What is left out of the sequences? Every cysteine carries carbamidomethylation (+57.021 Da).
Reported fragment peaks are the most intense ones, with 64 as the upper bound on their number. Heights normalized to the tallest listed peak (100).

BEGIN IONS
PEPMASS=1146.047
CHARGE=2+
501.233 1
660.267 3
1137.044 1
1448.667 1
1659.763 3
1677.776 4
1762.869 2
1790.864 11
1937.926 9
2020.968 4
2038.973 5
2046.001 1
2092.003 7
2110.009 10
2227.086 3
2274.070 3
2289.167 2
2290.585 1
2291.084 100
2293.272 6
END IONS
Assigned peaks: 501.233 [y4], 660.267 [b5], 1448.667 [b13], 1677.776 [b16 +ASA], 1790.864 [b17 +L], 1937.926 [b18 +F], 2038.973 [b19 +T], 2110.009 [b20 +A], 1659.763 [b16-H2O], 2020.968 [b19-H2O], 2046.001 [b20-CH4SO], 2092.003 [b20-H2O], 1762.869 [a17], 1137.044 [parent-H2O++], 2291.084 [parent]
Best hit: M(ox)THHHPTGYLGSLASALFTAY - low; or MTHHH(ox)PTGYLGSLASALFTAY - very low; or MTH(ox)HHPTGYLGSLASALFTAY - very low; or MTHH(ox)HPTGYLGSLASALFTAY - very low
Protein: ADP-ribosylhydrolase ARH1 (Adprh, P54923)
Residues: 166-186
Species: Mus musculus

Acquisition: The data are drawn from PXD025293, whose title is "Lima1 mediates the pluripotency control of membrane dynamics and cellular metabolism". organism=Mus musculus. Sample conditions: treatment: proximity-dependent biotinylation of Lima1 interactors; extract: anti-biotin antibody enrichment of biotinylated peptides. The digesting enzyme was trypsin. Note that the instrument was timsTOF Pro. Peaks come from MaxQuant's processed lists, in which most multiply charged fragments are given as 1+.